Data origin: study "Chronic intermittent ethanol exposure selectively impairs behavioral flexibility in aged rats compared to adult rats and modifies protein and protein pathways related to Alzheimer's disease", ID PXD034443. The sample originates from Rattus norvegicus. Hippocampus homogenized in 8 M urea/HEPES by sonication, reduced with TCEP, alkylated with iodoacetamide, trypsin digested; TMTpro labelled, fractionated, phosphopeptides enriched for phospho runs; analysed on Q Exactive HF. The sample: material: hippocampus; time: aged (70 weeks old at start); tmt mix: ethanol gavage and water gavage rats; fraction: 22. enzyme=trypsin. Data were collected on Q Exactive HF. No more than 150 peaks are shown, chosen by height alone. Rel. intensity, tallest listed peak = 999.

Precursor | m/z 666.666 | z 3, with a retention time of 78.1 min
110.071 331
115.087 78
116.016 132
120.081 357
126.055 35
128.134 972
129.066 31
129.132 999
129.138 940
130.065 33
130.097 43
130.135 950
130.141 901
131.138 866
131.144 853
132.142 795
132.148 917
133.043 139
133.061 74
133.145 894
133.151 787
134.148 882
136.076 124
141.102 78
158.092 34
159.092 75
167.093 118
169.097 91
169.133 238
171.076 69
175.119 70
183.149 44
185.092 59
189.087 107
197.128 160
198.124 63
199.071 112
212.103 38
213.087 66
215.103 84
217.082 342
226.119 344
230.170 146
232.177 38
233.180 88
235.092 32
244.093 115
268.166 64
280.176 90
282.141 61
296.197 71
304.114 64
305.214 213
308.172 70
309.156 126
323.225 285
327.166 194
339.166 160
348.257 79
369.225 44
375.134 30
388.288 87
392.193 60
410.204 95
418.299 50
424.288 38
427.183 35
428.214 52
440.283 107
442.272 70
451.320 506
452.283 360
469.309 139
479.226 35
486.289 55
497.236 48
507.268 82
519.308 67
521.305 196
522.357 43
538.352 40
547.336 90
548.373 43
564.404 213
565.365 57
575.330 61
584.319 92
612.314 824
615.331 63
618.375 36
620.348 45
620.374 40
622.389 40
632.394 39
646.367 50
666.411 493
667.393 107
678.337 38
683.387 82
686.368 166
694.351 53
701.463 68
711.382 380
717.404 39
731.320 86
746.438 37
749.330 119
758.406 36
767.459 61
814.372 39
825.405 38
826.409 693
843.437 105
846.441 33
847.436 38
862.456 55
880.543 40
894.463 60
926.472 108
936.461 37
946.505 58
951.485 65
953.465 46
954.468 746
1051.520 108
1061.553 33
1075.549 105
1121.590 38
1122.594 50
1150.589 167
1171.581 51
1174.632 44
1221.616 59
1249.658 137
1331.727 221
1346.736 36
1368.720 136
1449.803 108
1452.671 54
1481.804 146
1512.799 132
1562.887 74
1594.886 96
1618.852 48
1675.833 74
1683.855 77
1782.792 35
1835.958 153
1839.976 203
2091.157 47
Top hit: [TMTpro]-FC[Carbamidomethyl]VDQPVVPQTTSES
Match confidence: 0.99
Modifications: a TMTpro tag on the N-terminus and carbamidomethylation on C2 | Explained intensity: 63% | Backbone bonds with an ion: 9 of 14 | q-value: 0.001 | Source protein: Bcl7b protein (Bcl7b, A0A9K3Y829)
Assignments: 120.081 is Imm-F | 128.134 is reporter | 129.132 is reporter | 129.138 is reporter | 130.135 is reporter | 130.141 is reporter | 131.138 is reporter | 131.144 is reporter | 132.142 is reporter | 132.148 is reporter | 133.043 is Imm-C(cam) | 133.145 is reporter | 133.151 is reporter | 134.148 is reporter | 217.082 is y2-H2O | 235.092 is y2 | 296.197 is int(PVV) | 304.114 is y3-H2O | 305.214 is intact tag | 309.156 is int(PQT-H2O) | 327.166 is int(PQT) | 375.134 is int(C[Carbamidomethyl]VD) | 424.288 is a1 | 428.214 is int(PQTT) | 452.283 is b1 | 521.305 is int(PVVPQ) | 584.319 is a2 | 612.314 is b2 | 683.387 is a3 | 711.382 is b3 | 731.320 is y7-H2O | 749.330 is y7 | 826.409 is b4 | 926.472 is a5 | 936.461 is b5-H2O | 954.468 is b5 | 1051.520 is b6 | 1122.594 is a7 | 1150.589 is b7 | 1249.658 is b8